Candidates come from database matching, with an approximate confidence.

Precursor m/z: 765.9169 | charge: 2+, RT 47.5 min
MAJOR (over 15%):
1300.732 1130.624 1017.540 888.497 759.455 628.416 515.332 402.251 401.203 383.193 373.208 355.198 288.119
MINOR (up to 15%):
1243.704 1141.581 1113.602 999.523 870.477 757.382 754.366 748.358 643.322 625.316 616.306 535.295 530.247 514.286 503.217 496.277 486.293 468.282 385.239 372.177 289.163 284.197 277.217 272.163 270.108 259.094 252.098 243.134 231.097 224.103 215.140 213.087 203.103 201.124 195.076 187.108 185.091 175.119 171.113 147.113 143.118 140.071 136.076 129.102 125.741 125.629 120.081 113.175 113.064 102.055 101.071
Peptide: ETGIIEEMLLLNR, probability 99%
Mods: none
Formula: C66H115N17O22S
Share of listed intensity explained: 81%
Protein's organism: Cellulophaga lytica
Measured neutral mass: 1529.819 Da
Fragment annotation:
  102.055 a1
  143.118 int. GI-28
  171.113 int. GI
  175.119 y1
  203.103 a2
  213.087 b2-18
  215.140 int. IE-28
  231.097 b2
  243.134 int. IE
  259.094 int. EE
  270.108 b3-18
  272.163 int. TGI
  284.197 int. GII
  288.119 b3
  289.163 y2
  372.177 int. IEE
  373.208 a4
  383.193 b4-18
  401.203 b4
  402.251 y3
  486.293 a5
  496.277 b5-18
  503.217 int. IEEM
  514.286 b5
  515.332 y4
  625.316 b6-18
  628.416 y5
  754.366 b7-18
  759.455 y6
  888.497 y7
  999.523 y8-18
  1017.540 y8
  1113.602 y9-17
  1130.624 y9
  1243.704 y10
  1300.732 y11

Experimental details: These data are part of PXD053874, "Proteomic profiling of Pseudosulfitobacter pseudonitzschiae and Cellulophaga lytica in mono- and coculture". Organisms in this study: Cellulophaga lytica and Pseudosulfitobacter pseudonitzschiae. Sample conditions: material: cells from agar colonies; medium: RMAR agar (1.2% agar). Digested with trypsin. For these measurements the instrument was Orbitrap Exploris 480 and fragmentation was done by HCD.